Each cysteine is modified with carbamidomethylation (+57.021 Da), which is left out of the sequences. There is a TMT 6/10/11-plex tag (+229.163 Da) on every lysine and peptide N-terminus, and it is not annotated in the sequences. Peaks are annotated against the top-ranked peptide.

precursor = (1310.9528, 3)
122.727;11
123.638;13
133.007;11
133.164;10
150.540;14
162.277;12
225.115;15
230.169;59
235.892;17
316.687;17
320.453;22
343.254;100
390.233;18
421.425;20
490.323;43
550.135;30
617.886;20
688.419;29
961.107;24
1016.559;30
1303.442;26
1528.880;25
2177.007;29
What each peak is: 688.419 = y5, 343.254 = b1, 490.323 = b2, 1016.559 = b7, 230.169 = intact tag
Call: LFPNSLDQTDMHGDSEYNIM(+15.99)FGPDICGPGTK
ID confidence: very low, 30%
Other candidates: LFPNSLDQTDM(+15.99)HGDSEYNIMFGPDICGPGTK (very low, 30%); none of these (low, 40%)
These differ only in where the modification sits.
Neutral mass: 3929.837 Da

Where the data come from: Sample: Homo sapiens. Proteolysis: trypsin. The instrument was Q Exactive. Fragment peaks have been charge-reduced to 1+ wherever their charge could be determined.